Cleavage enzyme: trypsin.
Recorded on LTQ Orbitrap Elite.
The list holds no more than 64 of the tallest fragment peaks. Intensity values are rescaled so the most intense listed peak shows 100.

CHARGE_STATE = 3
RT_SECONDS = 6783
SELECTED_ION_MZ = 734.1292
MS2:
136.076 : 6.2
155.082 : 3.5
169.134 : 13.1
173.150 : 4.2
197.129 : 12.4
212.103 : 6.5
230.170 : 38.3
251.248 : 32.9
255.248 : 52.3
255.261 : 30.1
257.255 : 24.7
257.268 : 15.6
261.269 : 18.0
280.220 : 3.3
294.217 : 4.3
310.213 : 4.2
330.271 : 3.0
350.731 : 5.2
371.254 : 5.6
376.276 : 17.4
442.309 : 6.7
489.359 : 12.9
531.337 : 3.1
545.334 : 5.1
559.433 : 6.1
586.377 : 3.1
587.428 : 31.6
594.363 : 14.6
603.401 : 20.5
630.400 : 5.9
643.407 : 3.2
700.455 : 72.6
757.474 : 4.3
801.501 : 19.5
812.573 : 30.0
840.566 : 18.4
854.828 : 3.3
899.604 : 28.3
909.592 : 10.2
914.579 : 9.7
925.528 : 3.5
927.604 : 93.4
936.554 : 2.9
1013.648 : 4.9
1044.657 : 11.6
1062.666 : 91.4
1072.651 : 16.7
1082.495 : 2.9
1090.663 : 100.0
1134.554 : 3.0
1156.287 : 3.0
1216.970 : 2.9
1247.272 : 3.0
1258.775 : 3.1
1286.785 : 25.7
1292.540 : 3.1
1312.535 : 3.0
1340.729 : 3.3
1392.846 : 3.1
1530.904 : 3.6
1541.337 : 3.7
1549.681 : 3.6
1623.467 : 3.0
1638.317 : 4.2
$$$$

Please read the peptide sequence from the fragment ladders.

The neutral mass of the precursor (m/z 734.1292, 3+) is 2199.366 Da.

y ions in order from the C-terminus, measured from water plus a proton (19.018):
y1 376.276: +357.258 = K(+229.16)
y2 489.359: +113.083 = L/I
y3 603.401: +114.042 = N
y4 700.455: +97.054 = P
y5 801.501: +101.046 = T
y6 914.579: +113.078 = L/I
y7 1013.648: +99.069 = V
Beyond the last y ion, up to the whole peptide (MH+): 1186.73 = a stretch of undetermined residues

b ions read from the N-terminal end; the starting point is a proton (1.007):
b1 587.428: +586.421 = K(+229.16) with the terminal +229.16
b(n) 840.566: +253.138 = a gap that could be P + R
b(n) 927.604: +87.038 = S
b(n) 1090.663: +163.059 = Y
b(n) 1286.785: +196.122 = a gap that could be P + V

b 1090.663 plus y 1013.648 differs from the neutral mass plus two protons by 97.07 = P

Putting the steps together: (tmt)-K(tmt)[253.138 Da]SYPVLTPNLK(tmt). This is not a full sequence. L is written for L/I.

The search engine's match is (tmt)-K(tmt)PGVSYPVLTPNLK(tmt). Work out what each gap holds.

The gap of 253.138 is PGV, calculated 253.143.
The whole peptide comes to 2199.360 Da, against 2199.366 measured.

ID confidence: 99%
Fragment assignments: 136.076: Y immonium; 155.082: int PG; 169.134: int PV-CO; 197.129: int PV; 212.103: int PN; 230.170: cleaved tag; 294.217: b1++; 310.213: int PVL; 350.731: y4++; 371.254: b3++; 376.276: y1; 489.359: y2; 559.433: a1; 586.377: y3-NH3; 587.428: b1; 594.363: b7++; 603.401: y3; 700.455: y4; 801.501: y5; 812.573: a4; 840.566: b4; 899.604: a5; 909.592: b5-H2O; 914.579: y6; 927.604: b5; 1013.648: y7; 1062.666: a6; 1072.651: b6-H2O; 1090.663: b6; 1286.785: b8